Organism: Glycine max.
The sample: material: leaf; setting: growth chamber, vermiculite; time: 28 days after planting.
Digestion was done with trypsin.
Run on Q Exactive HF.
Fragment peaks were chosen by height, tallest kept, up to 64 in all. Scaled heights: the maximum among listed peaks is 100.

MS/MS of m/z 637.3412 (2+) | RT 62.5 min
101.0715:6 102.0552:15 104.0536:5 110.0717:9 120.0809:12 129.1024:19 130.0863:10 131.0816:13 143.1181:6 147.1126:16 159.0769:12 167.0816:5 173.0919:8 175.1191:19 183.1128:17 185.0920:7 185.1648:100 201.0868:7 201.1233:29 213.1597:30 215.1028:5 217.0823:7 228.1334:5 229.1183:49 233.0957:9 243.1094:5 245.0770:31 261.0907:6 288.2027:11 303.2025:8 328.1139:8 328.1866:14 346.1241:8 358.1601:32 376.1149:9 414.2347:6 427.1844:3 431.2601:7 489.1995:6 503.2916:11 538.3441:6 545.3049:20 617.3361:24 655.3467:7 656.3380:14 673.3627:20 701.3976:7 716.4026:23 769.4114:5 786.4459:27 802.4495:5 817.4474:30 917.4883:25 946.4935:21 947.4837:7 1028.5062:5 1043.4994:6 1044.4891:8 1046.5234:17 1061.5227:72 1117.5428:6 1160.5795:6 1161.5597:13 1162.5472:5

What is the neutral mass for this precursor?
1272.668 Da; that is (m/z − 1.00728) times 2.

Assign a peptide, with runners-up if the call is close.
LVDETVNSQLR [secure]

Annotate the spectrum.
Q immonium at 101.0715, E immonium at 102.0552, y1 at 175.1191, a2 at 185.1648, b2 at 213.1597, y2 at 288.2027, int(DET-H2O) at 328.1139, b3 at 328.1866, int(DET) at 346.1241, y4 at 503.2916, y5 at 617.3361, y6 at 716.4026, y7 at 817.4474, y8 at 946.4935, y9-H2O at 1043.4994, y9-NH3 at 1044.4891, y9 at 1061.5227, y10 at 1160.5795
Likely interfering peptide: LDEMLQNQGVK [z=2] - y1 at 147.1126, b2 at 229.1183, y3 at 303.2025, b3 at 358.1601, y4 at 431.2601, b4 at 489.1995, y5 at 545.3049, y6 at 673.3627, y7 at 786.4459, y8 at 917.4883, y9 at 1046.5234, y10 at 1161.5597